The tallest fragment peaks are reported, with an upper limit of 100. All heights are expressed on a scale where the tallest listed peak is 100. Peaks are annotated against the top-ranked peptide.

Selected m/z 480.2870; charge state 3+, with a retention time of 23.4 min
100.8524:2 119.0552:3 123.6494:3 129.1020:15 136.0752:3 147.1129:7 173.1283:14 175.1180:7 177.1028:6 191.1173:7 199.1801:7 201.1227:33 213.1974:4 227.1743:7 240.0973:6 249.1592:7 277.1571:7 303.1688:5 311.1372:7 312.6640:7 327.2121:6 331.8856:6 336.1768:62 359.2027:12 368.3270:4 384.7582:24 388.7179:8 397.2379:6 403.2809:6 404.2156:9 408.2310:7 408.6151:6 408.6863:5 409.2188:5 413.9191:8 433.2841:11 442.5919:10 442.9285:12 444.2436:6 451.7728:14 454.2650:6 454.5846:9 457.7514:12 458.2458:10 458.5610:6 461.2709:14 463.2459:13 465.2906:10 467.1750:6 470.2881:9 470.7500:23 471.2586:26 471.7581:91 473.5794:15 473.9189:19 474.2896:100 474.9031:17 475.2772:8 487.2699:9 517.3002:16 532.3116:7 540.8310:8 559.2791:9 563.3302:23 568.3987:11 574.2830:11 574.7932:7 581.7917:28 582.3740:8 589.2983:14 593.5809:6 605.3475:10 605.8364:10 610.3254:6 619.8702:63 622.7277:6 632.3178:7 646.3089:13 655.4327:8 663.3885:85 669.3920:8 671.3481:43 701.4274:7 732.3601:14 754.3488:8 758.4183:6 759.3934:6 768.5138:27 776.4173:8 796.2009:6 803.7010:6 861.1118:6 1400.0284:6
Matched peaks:
* 175.1180 = y_1
* 359.2027 = y_3
* 487.2699 = y_4
* 574.2830 = y_5
* 671.3481 = y_6
* 336.1768 = y_6^2+
* 563.3302 = y_10^2+
* 619.8702 = y_11^2+
* 663.3885 = y_12^2+
* 442.5919 = y_12^3+
* 201.1227 = b_2
* 768.5138 = b_7
* 384.7582 = b_7^2+
* 433.2841 = b_8^2+
* 540.8310 = b_10^2+
* 532.3116 = b_10-NH3^2+
* 173.1283 = a_2
* 474.2896 = parent-H2O^3+
* 327.2121 = int. LGR
* 442.9285 = y_12^3+ iso1
Sequences that fit: {"LSLGRIKPSQSPR": "firm, 99%"}
Modifications: none; Molecular formula: C62H111N21O18; Precursor error: -1.7 ppm; Explained intensity: 44%

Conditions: Sample details: run type: standard. Fragmentation method: HCD. The peptides are synthetic standards.